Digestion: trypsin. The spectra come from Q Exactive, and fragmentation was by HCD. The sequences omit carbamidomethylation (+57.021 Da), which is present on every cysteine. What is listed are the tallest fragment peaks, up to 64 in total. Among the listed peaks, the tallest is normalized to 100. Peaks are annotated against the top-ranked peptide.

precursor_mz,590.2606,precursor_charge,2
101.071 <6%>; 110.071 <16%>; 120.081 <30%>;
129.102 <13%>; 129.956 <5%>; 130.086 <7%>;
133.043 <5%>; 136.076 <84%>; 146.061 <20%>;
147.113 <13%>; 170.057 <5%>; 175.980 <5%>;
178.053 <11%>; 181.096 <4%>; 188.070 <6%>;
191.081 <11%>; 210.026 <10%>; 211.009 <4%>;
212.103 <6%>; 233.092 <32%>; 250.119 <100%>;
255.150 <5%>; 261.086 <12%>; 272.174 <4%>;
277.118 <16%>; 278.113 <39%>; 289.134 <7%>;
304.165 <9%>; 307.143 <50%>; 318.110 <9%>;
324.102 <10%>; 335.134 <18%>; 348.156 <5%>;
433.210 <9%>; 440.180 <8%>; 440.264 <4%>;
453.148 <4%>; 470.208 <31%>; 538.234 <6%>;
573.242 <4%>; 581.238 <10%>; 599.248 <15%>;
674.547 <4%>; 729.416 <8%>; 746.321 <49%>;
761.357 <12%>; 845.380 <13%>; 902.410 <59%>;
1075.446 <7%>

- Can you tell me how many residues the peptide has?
  The peptide has 9 residues.

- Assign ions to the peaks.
  147.113: y(1)+ | 307.143: y(2)+ | 470.208: y(3)+ | 599.248: y(4)+ | 746.321: y(5)+ | 845.380: y(6)+ | 902.410: y(7)+ | 278.113: b(2)+ | 335.134: b(3)+ | 129.102: y(1)-H2O+ | 130.086: y(1)-NH3+ | 289.134: y(2)-H2O+ | 581.238: y(4)-H2O+ | 261.086: b(2)-NH3+ | 318.110: b(3)-NH3+ | 250.119: a(2)+ | 277.118: int. FE | 304.165: int. GVF | 324.102: int. YC | 433.210: int. GVFE | 440.180: int. FEY | 120.081: immonium F | 133.043: immonium C(cam) | 136.076: immonium Y

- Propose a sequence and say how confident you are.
  * NYGVFEYCK - 0.99

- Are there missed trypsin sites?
  Zero missed sites.

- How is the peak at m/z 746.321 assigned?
  The peak at m/z 746.321 comes from y(5)+, that is, the last 5 residues (FEYCK), charge 1+.

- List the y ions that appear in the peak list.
  y1, y2, y3, y4, y5, y6 and y7.